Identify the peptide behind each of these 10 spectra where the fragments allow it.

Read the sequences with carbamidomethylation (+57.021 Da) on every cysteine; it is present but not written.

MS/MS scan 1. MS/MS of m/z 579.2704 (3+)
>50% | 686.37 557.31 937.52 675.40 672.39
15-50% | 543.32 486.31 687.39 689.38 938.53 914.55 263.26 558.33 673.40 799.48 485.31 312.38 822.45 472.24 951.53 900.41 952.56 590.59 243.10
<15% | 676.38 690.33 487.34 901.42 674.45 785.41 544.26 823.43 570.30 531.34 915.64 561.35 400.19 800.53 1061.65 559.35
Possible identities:
1) VQEEGMDSEIGCLIR, 0.60
Precursor neutral mass: 1734.789 Da
Annotated peaks:
486.31	b4
487.34	b4 iso1
543.32	b5 or y4-H2O
561.35	y4

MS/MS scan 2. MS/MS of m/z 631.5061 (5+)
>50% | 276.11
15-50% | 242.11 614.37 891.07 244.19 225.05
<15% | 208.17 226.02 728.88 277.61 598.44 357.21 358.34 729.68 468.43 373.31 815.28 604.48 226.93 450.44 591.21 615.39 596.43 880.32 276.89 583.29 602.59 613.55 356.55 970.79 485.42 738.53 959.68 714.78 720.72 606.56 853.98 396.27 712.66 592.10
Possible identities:
1) LQNEIDQELEHNNSLVREEKETNDTR, 0.90
Matched intensity: 39%
From protein: PDZ domain-containing protein 8 (Pdzd8, B9EJ80)
Protein positions: 1036-1061
Precursor neutral mass: 3152.494 Da
Annotated peaks:
225.05	b2-NH3
242.11	b2
276.11	y2
357.21	b6++
598.44	b5
728.88	y18+++

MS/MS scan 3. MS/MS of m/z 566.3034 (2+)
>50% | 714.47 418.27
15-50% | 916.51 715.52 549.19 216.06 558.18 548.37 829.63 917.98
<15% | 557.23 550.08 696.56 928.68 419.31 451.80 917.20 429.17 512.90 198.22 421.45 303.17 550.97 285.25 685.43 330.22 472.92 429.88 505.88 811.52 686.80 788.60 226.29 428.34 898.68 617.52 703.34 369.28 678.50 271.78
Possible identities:
1) SKSDPSTPKGK, 0.99
Matched intensity: 70%
From protein: Ribosomal L1 domain-containing protein 1 (Rsl1d1, Q8BVY0)
Protein positions: 379-389
Precursor neutral mass: 1130.592 Da
Annotated peaks:
198.22	b2-H2O
216.06	b2
285.25	b3-H2O
303.17	b3
418.27	b4
419.31	b4 iso1
429.17	y4
557.23	prec-H2O++
558.18	prec-NH3++
617.52	y6
685.43	b7-H2O
696.56	y7-H2O
703.34	b7
714.47	y7
715.52	y7 iso1
811.52	y8-H2O
829.63	y8
916.51	y9
928.68	b9

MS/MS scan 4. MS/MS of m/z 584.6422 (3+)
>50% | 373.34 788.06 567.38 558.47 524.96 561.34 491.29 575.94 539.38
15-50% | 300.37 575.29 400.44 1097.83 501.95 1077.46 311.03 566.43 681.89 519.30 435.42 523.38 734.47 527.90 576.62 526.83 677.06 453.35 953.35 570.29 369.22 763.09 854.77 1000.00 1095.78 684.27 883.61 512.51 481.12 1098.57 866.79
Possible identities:
1) KRDHAEEVTQGKPTR, 0.90
Matched intensity: 18%
From protein: Mediator of DNA damage checkpoint protein 1 (Mdc1, Q5PSV9)
Protein positions: 1485-1499
Precursor neutral mass: 1750.905 Da
Annotated peaks:
373.34	y3
400.44	b3
558.47	y5
677.06	y12++
734.47	y13++
866.79	b7

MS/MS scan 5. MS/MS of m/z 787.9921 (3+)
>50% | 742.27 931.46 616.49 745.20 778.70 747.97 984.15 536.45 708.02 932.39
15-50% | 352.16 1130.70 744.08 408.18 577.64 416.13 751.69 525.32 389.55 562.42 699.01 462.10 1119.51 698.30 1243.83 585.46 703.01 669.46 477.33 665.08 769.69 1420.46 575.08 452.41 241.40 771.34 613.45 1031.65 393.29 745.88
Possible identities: unassigned
Precursor neutral mass: 2360.954 Da

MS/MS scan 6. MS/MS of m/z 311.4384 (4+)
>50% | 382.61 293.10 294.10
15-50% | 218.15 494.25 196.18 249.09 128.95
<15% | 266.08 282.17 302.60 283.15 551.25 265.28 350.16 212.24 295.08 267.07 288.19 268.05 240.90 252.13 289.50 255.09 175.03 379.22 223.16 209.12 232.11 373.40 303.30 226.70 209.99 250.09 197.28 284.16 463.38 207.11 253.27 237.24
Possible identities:
1) KHTLPSYKIR, 0.80
Precursor neutral mass: 1241.724 Da
Annotated peaks:
175.03	y1
249.09	b2-NH3
266.08	b2
288.19	y2
293.10	y7+++
350.16	b3-NH3
382.61	y6++

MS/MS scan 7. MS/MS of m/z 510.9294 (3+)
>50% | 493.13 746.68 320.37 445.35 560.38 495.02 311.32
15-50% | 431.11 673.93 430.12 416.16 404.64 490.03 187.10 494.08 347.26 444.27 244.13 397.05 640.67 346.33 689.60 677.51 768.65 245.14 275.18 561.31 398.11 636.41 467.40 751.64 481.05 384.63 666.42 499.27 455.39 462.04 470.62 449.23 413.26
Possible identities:
1) QVKSVDQGEDVAAGK, 0.99
Matched intensity: 15%
From protein: PDZ domain-containing protein 8 (Pdzd8, B9EJ80)
Protein positions: 628-642
Precursor neutral mass: 1529.766 Da
Annotated peaks:
275.18	y3
346.33	y4
445.35	y5
560.38	y6
561.31	y6 iso1

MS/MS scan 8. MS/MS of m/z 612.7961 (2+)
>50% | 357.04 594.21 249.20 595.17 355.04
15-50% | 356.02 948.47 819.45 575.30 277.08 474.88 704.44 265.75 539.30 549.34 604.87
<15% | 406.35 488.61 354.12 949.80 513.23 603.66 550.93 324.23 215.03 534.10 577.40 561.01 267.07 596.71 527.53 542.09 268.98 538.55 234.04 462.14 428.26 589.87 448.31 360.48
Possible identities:
1) YLEDESQGKR, 0.95
Matched intensity: 32%
From protein: R3H domain-containing protein 4 (R3hdm4, Q4VBF2)
Protein positions: 132-141
Precursor neutral mass: 1223.578 Da
Annotated peaks:
249.20	a2
277.08	b2
360.48	y3
406.35	b3
474.88	y8++
575.30	y5
603.66	prec-H2O++
704.44	y6
819.45	y7
948.47	y8

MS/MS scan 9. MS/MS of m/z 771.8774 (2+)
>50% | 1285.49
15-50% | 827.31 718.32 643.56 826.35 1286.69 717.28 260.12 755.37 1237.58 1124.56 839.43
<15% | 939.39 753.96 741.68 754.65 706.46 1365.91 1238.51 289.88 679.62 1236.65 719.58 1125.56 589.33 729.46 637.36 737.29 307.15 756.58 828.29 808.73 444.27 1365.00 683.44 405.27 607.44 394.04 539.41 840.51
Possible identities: no peptide assigned
Precursor neutral mass: 1541.740 Da

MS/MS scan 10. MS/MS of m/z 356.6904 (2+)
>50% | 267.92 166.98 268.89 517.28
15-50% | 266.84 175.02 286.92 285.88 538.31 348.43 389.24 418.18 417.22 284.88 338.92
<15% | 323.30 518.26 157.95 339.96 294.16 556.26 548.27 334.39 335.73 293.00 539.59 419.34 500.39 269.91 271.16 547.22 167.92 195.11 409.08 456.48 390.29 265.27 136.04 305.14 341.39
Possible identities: none found
Precursor neutral mass: 711.366 Da

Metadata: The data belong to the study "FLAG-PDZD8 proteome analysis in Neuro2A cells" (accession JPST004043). Taxon: Mus musculus. The study identifies proteins that bind PDZD8 in mouse Neuro2A cells. FLAG-PDZD8 complexes were purified with anti-FLAG antibody from cells stably expressing FLAG-PDZD8 or a control vector, and peptides found in the control were subtracted from those in the FLAG-PDZD8 pull-down. For digestion, trypsin was used. Spectra from LTQ Orbitrap. MS2 resolution: low (0.5 m/z tolerance).